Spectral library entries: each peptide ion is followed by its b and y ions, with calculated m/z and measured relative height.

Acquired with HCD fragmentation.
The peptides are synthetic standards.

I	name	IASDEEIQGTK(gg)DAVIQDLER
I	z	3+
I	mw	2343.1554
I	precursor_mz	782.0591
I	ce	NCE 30
ProductMz;Int.;Ion
175.119;20;y1
185.128;55;b2
272.160;5;b3
304.162;11;y2
387.187;4;b4
417.246;19;y3
516.230;9;b5
532.273;33;y4
645.273;22;b6
650.846;11;y10++
660.331;64;y5
701.370;4;y11++
729.881;13;y12++
758.357;9;b7
773.415;100;y6
793.910;15;y13++
850.452;18;y14++
872.484;40;y7
886.415;9;b8
914.974;6;y15++
943.521;28;y8
979.495;9;y16++
1037.008;5;y17++
1058.548;41;y9
1080.524;31;y18++
1085.529;4;b19++
1116.043;16;y19++
1300.686;9;y10
1401.733;5;y11
1458.755;21;y12
1586.813;6;y13

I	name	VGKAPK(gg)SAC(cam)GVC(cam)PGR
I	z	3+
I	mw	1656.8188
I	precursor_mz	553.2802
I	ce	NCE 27
ProductMz;Int.;Ion
157.097;13;b2
175.119;16;y1
245.116;10;y4++
285.192;14;b3
329.193;33;y3
348.214;8;b6++
356.229;45;b4
391.730;6;b7++
403.176;30;y7++
427.248;28;b8++
489.224;77;y4
507.263;17;b9++
535.774;14;b10++
585.308;16;b11++
588.292;18;y5
603.279;9;y10++
645.314;83;y6
651.806;100;y11++
665.324;15;b12++
687.324;39;y12++
742.361;16;b14++
751.372;14;y13++
779.883;55;y14++
805.344;68;y7
853.489;9;b8
876.381;19;y8
963.414;17;y9

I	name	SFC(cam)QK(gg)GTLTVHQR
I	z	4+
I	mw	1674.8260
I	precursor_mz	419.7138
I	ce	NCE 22
ProductMz;Int.;Ion
175.119;1;y1
220.622;6;y3++
235.108;18;b2
270.156;3;y4++
303.178;6;y2
320.680;7;y5++
377.222;12;y6++
383.171;7;b5++
385.219;20;y9+++
395.138;8;b3
427.746;11;y7++
427.906;4;y10+++
440.236;20;y3
456.257;67;y8++
481.249;100;y11+++
523.197;5;b4
530.272;18;y12+++
539.305;10;y4
577.325;7;y9++
640.353;14;y5
641.355;5;y10++
753.437;3;y6

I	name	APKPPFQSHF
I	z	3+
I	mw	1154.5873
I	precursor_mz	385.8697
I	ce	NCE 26
ProductMz;Int.;Ion
166.086;15;y1
169.097;3;b2
246.152;7;b5++
297.192;2;b3
303.145;10;y2
381.682;3;y6++
390.177;11;y3
394.245;10;b4
430.208;89;y7++
491.298;3;b5
494.256;39;y8++
518.236;16;y4
542.782;31;y9++
638.366;2;b6
665.304;7;y5
762.357;16;y6
859.410;100;y7

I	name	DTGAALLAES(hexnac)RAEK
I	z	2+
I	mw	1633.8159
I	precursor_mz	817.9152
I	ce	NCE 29
ProductMz;Int.;Ion
147.113;16;y1
274.103;16;b3
345.140;66;b4
416.178;66;b5
529.262;64;b6
642.346;38;b7
760.402;13;y13++
793.405;15;y5
922.448;16;y6
993.485;78;y7
1106.569;100;y8
1219.653;43;y9
1290.690;36;y10
1488.718;14;b13

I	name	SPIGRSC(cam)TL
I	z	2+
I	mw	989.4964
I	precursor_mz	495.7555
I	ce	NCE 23
ProductMz;Int.;Ion
132.102;10;y1
185.092;33;b2
233.150;14;y2
298.176;18;b3
355.198;2;b4
379.684;7;b7++
393.180;2;y3
403.713;24;y7++
430.208;44;b8++
452.239;100;y8++
480.212;1;y4
511.299;7;b5
598.331;3;b6
636.313;5;y5
693.335;91;y6
758.361;21;b7
806.419;67;y7
859.409;15;b8
903.472;3;y8

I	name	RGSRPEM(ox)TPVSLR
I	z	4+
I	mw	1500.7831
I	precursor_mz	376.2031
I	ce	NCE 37
ProductMz;Int.;Ion
175.119;56;y1
214.130;1;b2
229.135;17;b4++
277.469;2;b7+++
277.662;6;b5++
286.182;2;y5++
288.203;11;y2
301.162;3;b3
342.183;96;b6++
375.235;100;y3
415.701;25;b7++
443.231;4;b12+++
466.224;21;b8++
474.303;26;y4
571.356;15;y5
683.358;3;b6

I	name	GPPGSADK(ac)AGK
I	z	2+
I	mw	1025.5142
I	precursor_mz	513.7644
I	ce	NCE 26
ProductMz;Int.;Ion
155.081;40;b2
204.134;2;y2
252.134;4;b3
275.171;1;y3
309.156;2;b4
396.188;1;b5
436.727;15;y9++
445.277;2;y4
485.254;10;y10++
560.304;2;y5
631.341;4;y6
718.373;4;y7
775.394;13;y8
823.394;1;b9
872.447;100;y9

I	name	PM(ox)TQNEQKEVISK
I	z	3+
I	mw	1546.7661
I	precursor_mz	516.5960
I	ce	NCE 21
ProductMz;Int.;Ion
147.113;18;y1
234.145;27;y2
245.095;27;b2
416.250;36;y7++
551.745;18;b9++
575.340;18;y5
601.280;18;b10++
652.346;100;y11++
657.822;18;b11++
701.338;18;b12++
703.435;9;y6
717.287;27;b6
725.864;45;y12++